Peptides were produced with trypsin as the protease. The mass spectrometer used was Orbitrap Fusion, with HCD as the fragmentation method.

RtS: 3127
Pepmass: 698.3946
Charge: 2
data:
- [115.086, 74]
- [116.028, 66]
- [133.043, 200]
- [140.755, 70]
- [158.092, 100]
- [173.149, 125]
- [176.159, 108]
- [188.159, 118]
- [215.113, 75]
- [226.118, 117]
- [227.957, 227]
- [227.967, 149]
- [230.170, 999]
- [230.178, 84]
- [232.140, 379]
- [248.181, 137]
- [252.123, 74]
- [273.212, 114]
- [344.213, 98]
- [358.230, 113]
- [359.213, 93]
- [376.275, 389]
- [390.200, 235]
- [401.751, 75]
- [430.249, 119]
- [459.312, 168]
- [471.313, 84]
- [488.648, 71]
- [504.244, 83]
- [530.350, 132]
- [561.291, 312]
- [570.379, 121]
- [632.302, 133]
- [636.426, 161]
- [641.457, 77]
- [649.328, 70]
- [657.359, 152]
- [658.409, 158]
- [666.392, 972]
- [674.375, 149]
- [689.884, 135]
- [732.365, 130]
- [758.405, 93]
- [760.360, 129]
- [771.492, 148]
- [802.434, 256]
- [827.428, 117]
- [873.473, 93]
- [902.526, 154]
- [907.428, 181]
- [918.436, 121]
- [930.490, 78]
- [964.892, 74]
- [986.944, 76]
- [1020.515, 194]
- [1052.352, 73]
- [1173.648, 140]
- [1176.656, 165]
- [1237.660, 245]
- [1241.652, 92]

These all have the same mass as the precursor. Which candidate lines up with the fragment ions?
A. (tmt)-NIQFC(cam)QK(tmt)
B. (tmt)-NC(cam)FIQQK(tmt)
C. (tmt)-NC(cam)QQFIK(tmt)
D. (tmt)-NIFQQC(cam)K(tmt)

C, sequence (tmt)-NC(cam)QQFIK(tmt). Matches (b and y ions) = 3 for A, 4 for B, 8 for C and 3 for D.

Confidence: 98%
Interpreted peaks:
mz,ion
230.17,whole tag
376.28,y(1)
133.04,C(cam) immonium
1020.52,b(6)
907.43,b(5)
636.43,y(3)
689.88,parent-NH3++
632.30,b(3)
732.37,a(4)
760.36,b(4)
344.21,b(1)
504.24,b(2)